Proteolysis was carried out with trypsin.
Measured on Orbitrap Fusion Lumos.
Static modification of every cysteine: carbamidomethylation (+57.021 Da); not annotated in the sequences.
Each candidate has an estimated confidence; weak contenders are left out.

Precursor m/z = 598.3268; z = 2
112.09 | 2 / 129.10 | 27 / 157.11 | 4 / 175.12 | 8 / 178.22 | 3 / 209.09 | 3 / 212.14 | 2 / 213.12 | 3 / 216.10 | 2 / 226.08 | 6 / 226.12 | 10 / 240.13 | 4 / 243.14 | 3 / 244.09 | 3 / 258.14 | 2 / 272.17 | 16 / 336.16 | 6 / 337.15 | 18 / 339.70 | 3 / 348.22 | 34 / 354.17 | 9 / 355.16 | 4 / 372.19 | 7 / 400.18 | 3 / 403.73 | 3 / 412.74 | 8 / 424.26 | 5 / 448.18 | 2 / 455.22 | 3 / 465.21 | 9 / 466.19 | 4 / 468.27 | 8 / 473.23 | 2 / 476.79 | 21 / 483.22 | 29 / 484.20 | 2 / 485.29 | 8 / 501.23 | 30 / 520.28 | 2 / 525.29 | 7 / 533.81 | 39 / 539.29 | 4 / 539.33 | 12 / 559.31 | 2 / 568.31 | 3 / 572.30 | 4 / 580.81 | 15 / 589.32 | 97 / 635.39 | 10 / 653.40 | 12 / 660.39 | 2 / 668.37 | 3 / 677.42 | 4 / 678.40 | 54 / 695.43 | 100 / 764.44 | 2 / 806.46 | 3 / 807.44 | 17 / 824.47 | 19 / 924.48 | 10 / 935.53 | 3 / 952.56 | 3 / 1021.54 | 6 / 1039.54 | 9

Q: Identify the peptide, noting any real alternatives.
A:
1) ENKEPIGRPR (confidence 99%)

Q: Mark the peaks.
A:
immonium R-NH3 112.09
y1-H2O 157.11
y1 175.12
a2 216.10
b2-H2O 226.08
internal-KE-H2O 240.13
internal-NK 243.14
b2 244.09
internal-KE 258.14
y2 272.17
y6-NH3^2 339.70
y6^2 348.22
b3-H2O 354.17
b3-NH3 355.16
b3 372.19
y7-H2O^2 403.73
y7^2 412.74
internal-PIGR 424.26
y4-NH3 468.27
a4 473.23
y8^2 476.79
b4-H2O 483.22
b4-NH3 484.20
y4 485.29
b4 501.23
y9-NH3^2 525.29
y9^2 533.81
prec-H2O^2 589.32
y6-NH3 678.40
y6 695.43
y7-H2O 806.46
y7-NH3 807.44
y7 824.47
b8 924.48
y8-NH3 935.53
y8 952.56
b9 1021.54